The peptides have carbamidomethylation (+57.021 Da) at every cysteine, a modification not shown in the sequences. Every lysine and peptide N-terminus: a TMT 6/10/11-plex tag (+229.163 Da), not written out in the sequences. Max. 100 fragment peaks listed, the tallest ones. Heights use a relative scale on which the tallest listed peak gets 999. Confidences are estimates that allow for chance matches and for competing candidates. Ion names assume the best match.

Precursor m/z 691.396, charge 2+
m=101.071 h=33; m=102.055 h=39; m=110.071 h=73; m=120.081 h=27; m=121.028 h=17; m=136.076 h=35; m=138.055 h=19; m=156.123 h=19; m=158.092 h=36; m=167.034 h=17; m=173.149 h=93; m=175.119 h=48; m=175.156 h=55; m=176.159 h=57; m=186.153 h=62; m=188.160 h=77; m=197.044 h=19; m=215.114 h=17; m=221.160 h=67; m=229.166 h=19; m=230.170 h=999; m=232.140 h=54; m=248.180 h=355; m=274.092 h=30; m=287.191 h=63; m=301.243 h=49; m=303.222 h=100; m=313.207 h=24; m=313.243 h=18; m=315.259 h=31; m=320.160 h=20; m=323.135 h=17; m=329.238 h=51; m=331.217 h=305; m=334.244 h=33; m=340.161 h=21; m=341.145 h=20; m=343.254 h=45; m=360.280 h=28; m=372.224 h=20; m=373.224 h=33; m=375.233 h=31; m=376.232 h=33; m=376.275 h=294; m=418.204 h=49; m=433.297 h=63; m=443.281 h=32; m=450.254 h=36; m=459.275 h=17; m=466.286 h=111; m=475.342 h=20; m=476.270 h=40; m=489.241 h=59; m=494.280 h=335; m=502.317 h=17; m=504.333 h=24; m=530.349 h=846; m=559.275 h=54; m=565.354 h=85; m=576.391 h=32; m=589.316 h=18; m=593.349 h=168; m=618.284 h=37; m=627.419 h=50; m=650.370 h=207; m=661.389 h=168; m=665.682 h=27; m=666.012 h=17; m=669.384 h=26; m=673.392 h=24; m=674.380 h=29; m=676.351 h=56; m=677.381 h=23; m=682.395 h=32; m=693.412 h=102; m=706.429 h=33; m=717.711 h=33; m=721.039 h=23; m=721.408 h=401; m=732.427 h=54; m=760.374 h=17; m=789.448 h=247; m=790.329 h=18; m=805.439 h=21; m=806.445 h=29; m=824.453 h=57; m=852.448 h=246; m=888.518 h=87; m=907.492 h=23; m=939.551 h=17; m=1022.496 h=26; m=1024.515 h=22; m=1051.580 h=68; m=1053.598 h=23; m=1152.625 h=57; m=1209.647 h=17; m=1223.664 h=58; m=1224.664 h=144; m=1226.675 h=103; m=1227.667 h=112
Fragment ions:
| m/z | ion |
|---|---|
| 376.275 | y1 +K |
| 433.297 | y2 +G |
| 530.349 | y3 +P |
| 661.389 | y4 +M |
| 732.427 | y5 +A |
| 789.448 | y6 +G |
| 888.518 | y7 +V |
| 1051.580 | y8 +Y |
| 331.217 | b1 +T |
| 494.280 | b2 +Y |
| 593.349 | b3 +V |
| 650.370 | b4 +G |
| 721.408 | b5 +A |
| 852.448 | b6 +M |
| 476.270 | b2-H2O |
| 303.222 | a1 |
| 466.286 | a2 |
| 565.354 | a3 |
| 693.412 | a5 |
| 824.453 | a6 |
| 682.395 | prec-H2O^2 |
| 320.160 | int YVG |
| 136.076 | imm. Y |
| 230.170 | whole tag |
Peptide matches:
1) TYVGAMPGK [99%]
Molecular formula: C57[13C]8H106N12[15N]2O16S; Monoisotopic mass: 1380.7841 Da; Explained intensity: 61%; Cleavages seen: 8 of 8; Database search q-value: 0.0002; Protein: Lon protease homolog, mitochondrial (Lonp1, Q8CGK3); Position in protein: 553-561; Precursor neutral mass: 1380.777 Da

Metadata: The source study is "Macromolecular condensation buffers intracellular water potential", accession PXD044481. The sample was prepared from Mus musculus. Recorded for this sample: material: primary lung fibroblasts; tmt channels: control, hypoosmotic, hyperosmotic, low temperature, high temperature (duplicates) mixed in one run. The proteins underwent trypsin digestion. The instrument was Q Exactive, and the fragmentation method was HCD.